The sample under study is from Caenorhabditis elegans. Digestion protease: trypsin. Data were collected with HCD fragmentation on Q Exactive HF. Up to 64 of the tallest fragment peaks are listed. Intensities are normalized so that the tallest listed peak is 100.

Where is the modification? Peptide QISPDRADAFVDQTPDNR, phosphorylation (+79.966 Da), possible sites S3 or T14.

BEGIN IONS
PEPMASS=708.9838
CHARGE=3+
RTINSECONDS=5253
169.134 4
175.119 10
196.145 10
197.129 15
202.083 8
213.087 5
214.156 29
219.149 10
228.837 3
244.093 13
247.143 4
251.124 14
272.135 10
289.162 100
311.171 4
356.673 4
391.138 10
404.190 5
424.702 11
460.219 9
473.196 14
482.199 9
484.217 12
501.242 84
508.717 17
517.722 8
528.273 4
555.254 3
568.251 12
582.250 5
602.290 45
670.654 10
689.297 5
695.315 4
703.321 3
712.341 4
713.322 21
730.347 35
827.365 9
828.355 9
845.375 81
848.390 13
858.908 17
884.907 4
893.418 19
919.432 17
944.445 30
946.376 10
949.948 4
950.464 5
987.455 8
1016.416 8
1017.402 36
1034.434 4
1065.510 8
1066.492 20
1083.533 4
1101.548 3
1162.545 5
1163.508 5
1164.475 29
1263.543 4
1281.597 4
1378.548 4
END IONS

S3 is the modified position, so the peptide reads QIS(ph)PDRADAFVDQTPDNR. Evidence: y5 at 602.290, y6 at 730.347 and y7 at 845.375. Fits S3. Does not fit T14.

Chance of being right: 99%
Peak identities: y1 = 175.119, y2 = 289.162, y3 = 404.190, y4 = 501.242, y4++ = 251.124, y5 = 602.290, y6 = 730.347, y7 = 845.375, y8 = 944.445, y10 = 1162.545, y15++ = 858.908, b8++ = 482.199, b9 = 1034.434, b9++ = 517.722, y2-NH3 = 272.135, y4-NH3 = 484.217, y6-H2O = 712.341, y6-NH3 = 713.322, y6-H2O++ = 356.673, y7-H2O = 827.365, y7-NH3 = 828.355, y16-H3PO4++ = 893.418, y17-H3PO4++ = 949.948, b3-H3PO4 = 311.171, b3-H2O = 391.138, b8-NH3 = 946.376, b8-H2O++ = 473.196, b9-H2O = 1016.416, b9-NH3 = 1017.402, b9-H2O++ = 508.717, b10-H3PO4 = 1083.533, b10-NH3 = 1164.475, b10-H2O++ = 582.250, b11-NH3 = 1263.543, b12-H2O++ = 689.297, a2 = 214.156, int(PD) = 213.087, int(FV-CO) = 219.149, int(DQ) = 244.093, int(FV) = 247.143, int(PDRAD) = 555.254